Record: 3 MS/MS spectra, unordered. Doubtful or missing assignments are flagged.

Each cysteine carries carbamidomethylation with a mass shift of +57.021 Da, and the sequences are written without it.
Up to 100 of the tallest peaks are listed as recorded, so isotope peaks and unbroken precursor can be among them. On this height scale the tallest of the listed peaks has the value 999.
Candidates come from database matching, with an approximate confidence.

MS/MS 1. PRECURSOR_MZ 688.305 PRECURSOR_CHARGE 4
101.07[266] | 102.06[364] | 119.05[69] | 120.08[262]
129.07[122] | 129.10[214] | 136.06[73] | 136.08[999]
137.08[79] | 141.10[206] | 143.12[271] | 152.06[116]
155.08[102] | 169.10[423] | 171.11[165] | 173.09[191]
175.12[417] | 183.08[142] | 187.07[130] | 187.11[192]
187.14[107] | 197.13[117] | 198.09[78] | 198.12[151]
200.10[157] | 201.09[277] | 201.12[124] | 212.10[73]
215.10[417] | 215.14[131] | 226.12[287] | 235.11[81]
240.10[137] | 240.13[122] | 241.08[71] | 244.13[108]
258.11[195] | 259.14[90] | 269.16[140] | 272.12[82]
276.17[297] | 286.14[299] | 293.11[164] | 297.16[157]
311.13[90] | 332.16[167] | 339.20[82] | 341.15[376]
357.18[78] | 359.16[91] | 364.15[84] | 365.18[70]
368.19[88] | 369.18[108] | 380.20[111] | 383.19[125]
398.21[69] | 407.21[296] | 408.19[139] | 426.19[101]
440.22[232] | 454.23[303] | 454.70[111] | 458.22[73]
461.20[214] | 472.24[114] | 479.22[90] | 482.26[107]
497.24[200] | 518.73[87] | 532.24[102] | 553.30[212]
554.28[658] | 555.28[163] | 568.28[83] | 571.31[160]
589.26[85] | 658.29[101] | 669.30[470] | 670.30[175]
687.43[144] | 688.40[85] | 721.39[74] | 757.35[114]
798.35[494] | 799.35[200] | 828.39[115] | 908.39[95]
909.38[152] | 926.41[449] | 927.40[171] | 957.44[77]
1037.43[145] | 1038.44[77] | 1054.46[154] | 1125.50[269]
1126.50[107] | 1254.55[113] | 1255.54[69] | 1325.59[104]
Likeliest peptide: VDAATLPAYEAGS(ph)VAEAQQEDFMTR 95%
Fragment ions:
136.08 → imm. Y
554.28 → y4
798.35 → y6
669.30 → y5
926.41 → y7
169.10 → internal PA
175.12 → y1
215.10 → b2
102.06 → imm. E
286.14 → b3
276.17 → y2
407.21 → y3
226.12 → internal AAT-18
201.09 → internal EA
143.12 → internal VA-28
1125.50 → y9
101.07 → imm. Q
120.08 → imm. F
440.22 → b5-18
461.20 → internal PAYE
553.30 → b6-18
141.10 → internal PA-28
799.35 → y6 isotope
258.11 → internal QE
187.11 → a2
173.09 → internal AT
670.30 → y5 isotope
927.40 → y7 isotope
332.16 → internal PAY
171.11 → internal VA
293.11 → internal YE
555.28 → y4 isotope
571.31 → b6
200.10 → internal AQ
1054.46 → y8
909.38 → y7-17
1037.43 → y8-17
183.08 → internal EA-18
240.10 → internal QE-18
215.14 → internal TL
187.07 → internal DA
129.07 → internal AG
197.13 → internal TL-18
1254.55 → y10
454.70 → y7-18^2+
244.13 → internal AAT
1126.50 → y9 isotope
187.14 → internal TL-28
1325.59 → y11
532.24 → internal PAYEA
155.08 → internal AT-18
908.39 → y7-18
359.16 → internal DAAT
259.14 → y2-17
518.73 → y8-18^2+
589.26 → internal PAYEAG
364.15 → internal AYE
272.12 → internal AEA
235.11 → internal AY
137.08 → imm. Y isotope
357.18 → b4
1038.44 → y8-17 isotope
721.39 → b8-18
458.22 → b5
1255.54 → y10 isotope

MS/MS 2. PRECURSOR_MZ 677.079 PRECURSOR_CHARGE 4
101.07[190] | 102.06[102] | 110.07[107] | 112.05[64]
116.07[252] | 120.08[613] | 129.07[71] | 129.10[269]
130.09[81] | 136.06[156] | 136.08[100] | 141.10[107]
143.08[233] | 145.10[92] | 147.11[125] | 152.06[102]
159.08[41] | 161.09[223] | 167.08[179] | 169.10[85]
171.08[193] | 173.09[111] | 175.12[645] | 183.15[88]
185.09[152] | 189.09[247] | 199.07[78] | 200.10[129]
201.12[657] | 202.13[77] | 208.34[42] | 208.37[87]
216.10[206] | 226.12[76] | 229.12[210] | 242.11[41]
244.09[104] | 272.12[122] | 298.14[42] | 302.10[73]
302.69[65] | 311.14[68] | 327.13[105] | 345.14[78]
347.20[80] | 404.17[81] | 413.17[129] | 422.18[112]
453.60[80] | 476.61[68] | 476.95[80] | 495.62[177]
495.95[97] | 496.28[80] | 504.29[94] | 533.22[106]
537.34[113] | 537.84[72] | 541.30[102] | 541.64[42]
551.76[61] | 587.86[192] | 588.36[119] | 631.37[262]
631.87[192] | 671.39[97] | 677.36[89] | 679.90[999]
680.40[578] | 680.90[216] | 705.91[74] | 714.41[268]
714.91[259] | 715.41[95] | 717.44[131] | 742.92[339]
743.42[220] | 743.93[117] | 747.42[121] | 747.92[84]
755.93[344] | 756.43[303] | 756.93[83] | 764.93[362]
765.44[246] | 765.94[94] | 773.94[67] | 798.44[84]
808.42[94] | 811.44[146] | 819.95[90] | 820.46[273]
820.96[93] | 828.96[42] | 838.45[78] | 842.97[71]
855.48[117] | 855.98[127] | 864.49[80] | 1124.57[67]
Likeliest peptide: unassigned

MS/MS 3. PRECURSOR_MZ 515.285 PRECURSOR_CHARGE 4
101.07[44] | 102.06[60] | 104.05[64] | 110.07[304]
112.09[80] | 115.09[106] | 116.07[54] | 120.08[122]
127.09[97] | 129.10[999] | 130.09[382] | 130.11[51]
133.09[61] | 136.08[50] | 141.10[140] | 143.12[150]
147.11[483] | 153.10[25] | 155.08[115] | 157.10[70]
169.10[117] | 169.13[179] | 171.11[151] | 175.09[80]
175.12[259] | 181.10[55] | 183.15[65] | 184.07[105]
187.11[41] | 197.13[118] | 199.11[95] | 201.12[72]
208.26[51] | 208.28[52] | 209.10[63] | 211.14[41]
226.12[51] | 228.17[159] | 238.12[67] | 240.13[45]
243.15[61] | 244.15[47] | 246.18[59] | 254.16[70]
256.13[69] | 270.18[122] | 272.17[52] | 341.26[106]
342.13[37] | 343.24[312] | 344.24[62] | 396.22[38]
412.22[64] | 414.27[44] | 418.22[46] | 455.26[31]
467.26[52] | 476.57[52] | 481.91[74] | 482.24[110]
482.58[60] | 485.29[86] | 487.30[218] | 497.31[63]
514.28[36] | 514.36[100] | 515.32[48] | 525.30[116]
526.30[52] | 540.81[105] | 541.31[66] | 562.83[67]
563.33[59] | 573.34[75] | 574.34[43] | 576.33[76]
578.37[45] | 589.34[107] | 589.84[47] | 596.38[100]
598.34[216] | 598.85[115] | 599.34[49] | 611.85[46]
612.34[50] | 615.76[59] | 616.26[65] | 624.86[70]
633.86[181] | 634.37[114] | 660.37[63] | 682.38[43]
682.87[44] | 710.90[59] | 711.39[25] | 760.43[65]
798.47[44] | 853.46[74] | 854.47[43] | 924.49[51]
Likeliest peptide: not identified

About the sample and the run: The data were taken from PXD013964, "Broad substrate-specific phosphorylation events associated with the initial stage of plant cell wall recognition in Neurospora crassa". organism=Neurospora crassa. Spectra from Q Exactive.